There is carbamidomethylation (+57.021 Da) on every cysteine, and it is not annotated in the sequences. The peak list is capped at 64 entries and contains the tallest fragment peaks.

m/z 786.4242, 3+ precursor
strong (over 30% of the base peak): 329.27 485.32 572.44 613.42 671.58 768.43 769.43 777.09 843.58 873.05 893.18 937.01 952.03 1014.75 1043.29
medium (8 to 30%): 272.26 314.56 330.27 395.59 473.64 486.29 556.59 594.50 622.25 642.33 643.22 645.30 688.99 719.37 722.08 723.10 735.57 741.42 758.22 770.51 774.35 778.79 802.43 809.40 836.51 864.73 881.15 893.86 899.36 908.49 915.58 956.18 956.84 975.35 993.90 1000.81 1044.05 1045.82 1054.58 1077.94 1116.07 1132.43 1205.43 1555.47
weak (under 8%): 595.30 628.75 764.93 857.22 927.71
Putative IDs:
1. EVLLSAGAFQSPQ[+0.9840]LLMVSGVGPR [long shot]
2. EVILSAGAFQSPQ[+0.9840]LLMVSGVGPR [long shot]
3. EVLLSAGAFQ[+0.9840]SPQLLMVSGVGPR [long shot]
Neutral mass: 2356.251 Da
Explained peaks, taking the likeliest candidate: 272.26 y2+ +PR; 329.27 y3+ +G; 485.32 y5+ +GV; 572.44 y6+ +S; 802.43 y8+ +MV; 915.58 y9+ +L; 735.57 y14++; 809.40 y15++ +F; 873.05 y17++ +GA; 908.49 y18++ +A; 952.03 y19++ +S; 613.42 b6+; 741.42 b8+ +GA; 722.08 b14++; 778.79 b15++ +L; 893.86 b17++ +MV; 937.01 b18++ +S; 769.43 b15-H2O++; 671.58 y13++ or y7+; 486.29 y5+ isotope

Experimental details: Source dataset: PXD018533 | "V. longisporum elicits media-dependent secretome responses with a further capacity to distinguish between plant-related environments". In terms of species, the sample is from Verticillium longisporum. Sample conditions: strain: Vl43; material: culture supernatant (exoproteome); medium: simulated xylem medium; time: 4 days in test medium after 4 days pre-culture. The sample was digested using trypsin. MS2 spectra: CID, acquired on LTQ Orbitrap Velos. Fragment m/z values are accurate only to about 0.5.